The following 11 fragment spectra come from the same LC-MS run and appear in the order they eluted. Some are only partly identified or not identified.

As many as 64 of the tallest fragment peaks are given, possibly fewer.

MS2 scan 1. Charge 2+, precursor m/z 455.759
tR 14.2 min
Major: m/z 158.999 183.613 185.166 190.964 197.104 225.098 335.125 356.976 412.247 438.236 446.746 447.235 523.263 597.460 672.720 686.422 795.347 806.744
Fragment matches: 686.422 y6 | 412.247 y7++ | 225.098 b2 | 523.263 b5 | 197.104 a2 | 446.746 prec-H2O++
Leading candidate: SHNLAIQK
Confidence: tentative

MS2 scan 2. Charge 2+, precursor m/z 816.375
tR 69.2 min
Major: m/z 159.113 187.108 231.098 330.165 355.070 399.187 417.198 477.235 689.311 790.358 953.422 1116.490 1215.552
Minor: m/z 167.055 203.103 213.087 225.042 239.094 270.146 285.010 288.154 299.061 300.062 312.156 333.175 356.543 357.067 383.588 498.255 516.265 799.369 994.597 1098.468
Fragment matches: 333.175 y3 | 477.235 y5 | 689.311 y7 | 790.358 y8 | 953.422 y9 | 1116.490 y10 | 1215.552 y11 | 187.108 b2 | 288.154 b3 | 417.198 b4 | 516.265 b5 | 1098.468 y10-H2O | 270.146 b3-H2O | 399.187 b4-H2O | 498.255 b5-H2O | 159.113 a2 | 203.103 internal TE-CO | 213.087 internal PD | 231.098 internal TE | 312.156 internal VTE-H2O | 330.165 internal VTE
Leading candidate: SVTEVYYTPDGSGEK
Confidence: firm

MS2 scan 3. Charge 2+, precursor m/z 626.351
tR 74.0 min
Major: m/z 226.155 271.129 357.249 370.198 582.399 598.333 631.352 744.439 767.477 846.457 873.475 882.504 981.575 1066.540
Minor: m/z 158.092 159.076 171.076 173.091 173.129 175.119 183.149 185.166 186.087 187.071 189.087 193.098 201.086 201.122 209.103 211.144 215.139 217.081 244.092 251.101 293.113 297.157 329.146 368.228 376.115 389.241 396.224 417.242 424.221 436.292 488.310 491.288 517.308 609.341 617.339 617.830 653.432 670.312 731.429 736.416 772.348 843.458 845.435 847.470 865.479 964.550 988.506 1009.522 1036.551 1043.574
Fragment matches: 357.249 y3 | 582.399 y5 | 653.432 y6 | 767.477 y7 | 882.504 y8 | 981.575 y9 | 491.288 y9++ | 271.129 b2 | 370.198 b3 | 670.312 b6 | 865.479 y8-NH3 | 964.550 y9-NH3 | 617.339 prec-H2O++ | 617.830 prec-NH3++ | 329.146 internal VDN | 436.292 internal PKPI
Leading candidate: (+27.99)-ELVDNAPKPIK
Confidence: good

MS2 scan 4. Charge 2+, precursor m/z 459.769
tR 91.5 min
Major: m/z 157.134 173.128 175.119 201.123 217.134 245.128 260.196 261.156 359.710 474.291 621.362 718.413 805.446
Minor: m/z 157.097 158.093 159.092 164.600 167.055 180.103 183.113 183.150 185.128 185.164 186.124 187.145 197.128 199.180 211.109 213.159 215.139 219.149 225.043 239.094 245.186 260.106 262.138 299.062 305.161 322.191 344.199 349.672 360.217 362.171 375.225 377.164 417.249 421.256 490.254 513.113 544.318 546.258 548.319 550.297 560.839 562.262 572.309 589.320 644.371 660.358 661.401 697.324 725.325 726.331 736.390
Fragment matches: 260.196 y2 | 375.225 y3 | 474.291 y4 | 621.362 y5 | 718.413 y6 | 359.710 y6++ | 805.446 y7 | 201.123 b2 | 544.318 b5 | 183.113 b2-H2O | 173.128 a2 | 217.134 internal PF-CO | 245.128 internal PF | 344.199 internal PFV | 362.171 internal FVD | 572.309 internal PFVDL
Leading candidate: ISPFVDLK
Confidence: firm

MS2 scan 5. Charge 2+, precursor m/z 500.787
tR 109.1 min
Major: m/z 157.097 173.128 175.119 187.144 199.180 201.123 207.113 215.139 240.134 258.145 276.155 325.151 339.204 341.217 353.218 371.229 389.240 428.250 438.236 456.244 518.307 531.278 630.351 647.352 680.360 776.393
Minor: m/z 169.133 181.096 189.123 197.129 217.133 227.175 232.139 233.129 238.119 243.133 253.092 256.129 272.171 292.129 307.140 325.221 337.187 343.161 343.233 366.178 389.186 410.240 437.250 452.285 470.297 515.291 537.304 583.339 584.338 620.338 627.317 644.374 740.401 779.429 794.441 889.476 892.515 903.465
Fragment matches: 189.123 y2 | 276.155 y3 | 531.278 y6 | 630.351 y7 | 157.097 b2 | 258.145 b3 | 371.229 b4 | 470.297 b5 | 456.244 y5-H2O | 240.134 b3-H2O | 353.218 b4-H2O | 452.285 b5-H2O | 794.441 b9-H2O | 343.233 a4 | 238.119 internal GPT-H2O | 256.129 internal GPT | 343.161 internal GPTS
Leading candidate: GVTIVGPTSLG
Confidence: firm

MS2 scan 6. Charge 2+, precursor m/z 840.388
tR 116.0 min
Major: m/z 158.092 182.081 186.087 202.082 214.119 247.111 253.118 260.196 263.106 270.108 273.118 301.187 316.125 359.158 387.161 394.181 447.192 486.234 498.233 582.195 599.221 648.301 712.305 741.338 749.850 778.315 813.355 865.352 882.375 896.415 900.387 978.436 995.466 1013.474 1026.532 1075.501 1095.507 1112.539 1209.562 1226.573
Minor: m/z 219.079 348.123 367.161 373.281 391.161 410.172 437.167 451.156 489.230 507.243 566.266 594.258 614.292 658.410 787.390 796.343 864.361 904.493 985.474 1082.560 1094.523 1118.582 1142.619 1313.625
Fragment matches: 182.081 y1 | 253.118 y2 | 367.161 y3 | 599.221 b5 | 712.305 b6 | 813.355 b7 | 900.387 b8 | 1013.474 b9 | 507.243 b9++ | 1112.539 b10 | 1226.573 b11 | 1313.625 b12 | 749.850 b14++ | 437.167 y4-NH3 | 451.156 b4-NH3 | 582.195 b5-NH3 | 882.375 b8-H2O | 995.466 b9-H2O | 498.233 b9-H2O++ | 1094.523 b10-H2O | 1095.507 b10-NH3 | 1209.562 b11-NH3 | 648.301 b12-H2O++ | 741.338 b14-NH3++ | 985.474 a9 | 158.092 internal NA-CO | 186.087 internal NA | 202.082 internal NS | 214.119 internal VN | 273.118 internal SNA | 316.125 internal NSN | 387.161 internal NSNA
Leading candidate: QDSHMLTSLVNSNAY
Confidence: firm

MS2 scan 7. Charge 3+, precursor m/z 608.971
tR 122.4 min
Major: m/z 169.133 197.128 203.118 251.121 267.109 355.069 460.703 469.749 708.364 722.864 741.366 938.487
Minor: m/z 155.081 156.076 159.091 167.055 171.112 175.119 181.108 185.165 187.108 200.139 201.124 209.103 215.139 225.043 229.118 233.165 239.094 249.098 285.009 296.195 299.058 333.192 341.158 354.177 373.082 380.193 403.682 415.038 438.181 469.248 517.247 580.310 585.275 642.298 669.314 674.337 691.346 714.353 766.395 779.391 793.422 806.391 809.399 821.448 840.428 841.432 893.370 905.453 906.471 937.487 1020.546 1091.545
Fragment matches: 175.119 y1 | 806.391 y6 | 905.453 y7 | 1091.545 y8 | 674.337 y11++ | 722.864 y12++ | 779.391 y13++ | 267.109 b2 | 380.193 b3 | 714.353 y12-NH3++ | 249.098 b2-H2O | 159.091 W immonium
Leading candidate: EHIPGAQWVHFEAFR as its M+1 isotope
Confidence: firm

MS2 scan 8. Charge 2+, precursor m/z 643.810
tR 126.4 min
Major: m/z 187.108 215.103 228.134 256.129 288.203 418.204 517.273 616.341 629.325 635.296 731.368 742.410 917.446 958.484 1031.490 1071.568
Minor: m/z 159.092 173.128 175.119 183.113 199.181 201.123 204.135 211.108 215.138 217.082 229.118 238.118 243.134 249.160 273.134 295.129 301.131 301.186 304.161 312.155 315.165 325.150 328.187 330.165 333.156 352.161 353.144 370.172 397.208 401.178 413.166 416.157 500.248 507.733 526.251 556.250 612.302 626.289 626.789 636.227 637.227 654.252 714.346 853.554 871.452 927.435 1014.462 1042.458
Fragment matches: 175.119 y1 | 304.161 y2 | 418.204 y3 | 517.273 y4 | 616.341 y5 | 731.368 y6 | 917.446 y7 | 1031.490 y8 | 256.129 b2 | 370.172 b3 | 556.250 b4 | 401.178 y3-NH3 | 500.248 y4-NH3 | 714.346 y6-NH3 | 1014.462 y8-NH3 | 507.733 y8-NH3++ | 238.118 b2-H2O | 352.161 b3-H2O | 353.144 b3-NH3 | 654.252 b5-NH3 | 228.134 a2 | 635.296 prec-NH3++ | 187.108 internal DV-CO | 215.103 internal DV | 273.134 internal NW-CO | 301.131 internal NW | 416.157 internal NWD | 159.092 W immonium
Leading candidate: (+27.99)-NINWDVVNER
Confidence: fair

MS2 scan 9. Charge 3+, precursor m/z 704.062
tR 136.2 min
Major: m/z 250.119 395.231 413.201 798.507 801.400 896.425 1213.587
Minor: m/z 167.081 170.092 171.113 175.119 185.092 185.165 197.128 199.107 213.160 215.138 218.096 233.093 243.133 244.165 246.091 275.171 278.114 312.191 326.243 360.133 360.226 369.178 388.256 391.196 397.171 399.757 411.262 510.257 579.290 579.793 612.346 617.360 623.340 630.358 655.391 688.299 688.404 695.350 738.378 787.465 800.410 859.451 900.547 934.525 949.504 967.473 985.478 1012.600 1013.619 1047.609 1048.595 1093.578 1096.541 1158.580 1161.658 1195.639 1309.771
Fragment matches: 275.171 y3 | 388.256 y4 | 244.165 y5++ | 798.507 y8 | 399.757 y8++ | 1012.600 y10 | 1309.771 y13 | 655.391 y13++ | 801.400 b7 | 985.478 b9 | 1213.587 b11 | 967.473 b9-H2O | 312.191 internal PTL | 326.243 internal LVI | 411.262 internal LLPS | 413.201 internal PSID
Leading candidate: KDN(+0.98)TDLLPSIDVPTLVIAGK
Confidence: good

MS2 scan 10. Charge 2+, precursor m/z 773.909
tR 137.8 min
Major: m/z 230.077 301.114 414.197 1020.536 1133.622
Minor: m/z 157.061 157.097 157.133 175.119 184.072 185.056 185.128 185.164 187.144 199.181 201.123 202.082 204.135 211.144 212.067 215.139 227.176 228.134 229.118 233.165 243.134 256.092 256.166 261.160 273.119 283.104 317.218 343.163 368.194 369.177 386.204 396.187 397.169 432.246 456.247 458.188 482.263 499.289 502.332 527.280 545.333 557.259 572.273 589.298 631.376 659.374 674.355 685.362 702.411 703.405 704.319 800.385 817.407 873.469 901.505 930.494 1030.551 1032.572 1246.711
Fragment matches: 204.135 y2 | 317.218 y3 | 432.246 y4 | 545.333 y5 | 659.374 y6 | 873.469 y8 | 1020.536 y9 | 1133.622 y10 | 1246.711 y11 | 230.077 b2 | 301.114 b3 | 414.197 b4 | 527.280 b5 | 674.355 b6 | 212.067 b2-H2O | 283.104 b3-H2O | 396.187 b4-H2O | 397.169 b4-NH3 | 202.082 a2 | 273.119 a3 | 386.204 a4 | 499.289 a5 | 157.133 internal AI-CO | 185.128 internal AI | 199.181 internal II-CO | 201.123 internal ID-CO | 227.176 internal II | 228.134 internal NI | 229.118 internal ID | 233.165 internal IF-CO | 261.160 internal IF | 343.163 internal DNI | 456.247 internal NIDL | 458.188 internal DNID
Leading candidate: NN(+0.98)AIIFVDNIDLGK
Confidence: fair
Also possible: N(+0.98)NAIIFVDNIDLGK (speculative)

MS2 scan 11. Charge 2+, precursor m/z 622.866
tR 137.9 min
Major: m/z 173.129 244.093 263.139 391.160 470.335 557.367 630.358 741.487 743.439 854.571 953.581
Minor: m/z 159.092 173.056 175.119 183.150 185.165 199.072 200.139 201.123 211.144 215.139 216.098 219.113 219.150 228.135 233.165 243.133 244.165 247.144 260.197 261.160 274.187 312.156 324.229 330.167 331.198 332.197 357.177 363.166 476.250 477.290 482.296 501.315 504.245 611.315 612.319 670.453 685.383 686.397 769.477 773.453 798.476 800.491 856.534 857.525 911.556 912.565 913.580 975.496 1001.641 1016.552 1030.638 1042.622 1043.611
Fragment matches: 260.197 y2 | 470.335 y4 | 557.367 y5 | 670.453 y6 | 741.487 y7 | 854.571 y8 | 1001.641 y9 | 173.056 b2 | 244.093 b3 | 391.160 b4 | 504.245 b5 | 216.098 a3 | 363.166 a4 | 476.250 a5 | 324.229 internal PIL | 332.197 internal AFI
Leading candidate: N(+0.98)GAFIALSPILK
Confidence: firm

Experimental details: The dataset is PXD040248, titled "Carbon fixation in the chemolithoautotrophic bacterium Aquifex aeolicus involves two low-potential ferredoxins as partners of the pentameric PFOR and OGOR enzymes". Organism(s): Aquifex aeolicus. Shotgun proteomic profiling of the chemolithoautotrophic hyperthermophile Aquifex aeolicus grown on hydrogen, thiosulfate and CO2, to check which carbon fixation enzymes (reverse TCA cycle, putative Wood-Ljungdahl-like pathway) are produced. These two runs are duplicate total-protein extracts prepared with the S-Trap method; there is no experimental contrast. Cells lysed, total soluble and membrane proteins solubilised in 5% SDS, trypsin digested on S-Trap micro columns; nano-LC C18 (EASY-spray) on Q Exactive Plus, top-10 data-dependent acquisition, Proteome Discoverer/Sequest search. Experimental condition: strain: VF5; material: cells; medium: SME mineral medium with thiosulfate under H2/CO2; time: late exponential phase; extract: total protein extract (5% SDS), S-Trap digestion. Cleaved with trypsin. Dissociation method: HCD.